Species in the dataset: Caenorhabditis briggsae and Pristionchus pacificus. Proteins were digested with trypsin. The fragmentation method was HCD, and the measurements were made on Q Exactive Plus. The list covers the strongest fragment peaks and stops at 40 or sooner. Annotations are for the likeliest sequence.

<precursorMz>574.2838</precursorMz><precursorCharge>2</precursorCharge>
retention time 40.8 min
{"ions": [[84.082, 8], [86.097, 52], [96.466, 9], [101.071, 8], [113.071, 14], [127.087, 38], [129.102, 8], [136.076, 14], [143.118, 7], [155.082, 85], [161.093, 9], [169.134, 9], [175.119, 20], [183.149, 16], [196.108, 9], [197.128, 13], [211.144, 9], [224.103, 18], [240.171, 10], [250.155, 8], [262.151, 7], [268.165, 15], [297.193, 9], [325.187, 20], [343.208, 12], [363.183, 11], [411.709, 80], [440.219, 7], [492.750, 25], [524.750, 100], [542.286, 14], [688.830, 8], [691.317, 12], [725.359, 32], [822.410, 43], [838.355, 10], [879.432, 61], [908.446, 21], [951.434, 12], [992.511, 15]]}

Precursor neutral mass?
Applying (m/z − 1.00728) × 2 yields 1146.553 Da.

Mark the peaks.
175.119 (y1), 691.317 (y5), 838.355 (y6), 951.434 (y7), 524.750 (y8++), 197.128 (b2), 492.750 (y8-CH4SO++), 169.134 (a2), 542.286 (parent-CH4SO++), 86.097 (immonium L/I), 101.071 (immonium Q)

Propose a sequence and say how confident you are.
VPLM(ox)QC(cam)VER
Match probability: 0.99

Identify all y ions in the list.
y1, y5, y6, y7 and y8.

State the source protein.
ATP-dependent 6-phosphofructokinase (WBGene00108378, A0A2A6D165, Pristionchus pacificus), residues 430 to 438.

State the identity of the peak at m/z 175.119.
m/z 175.119, ion y1, the last residue (R), charge 1+.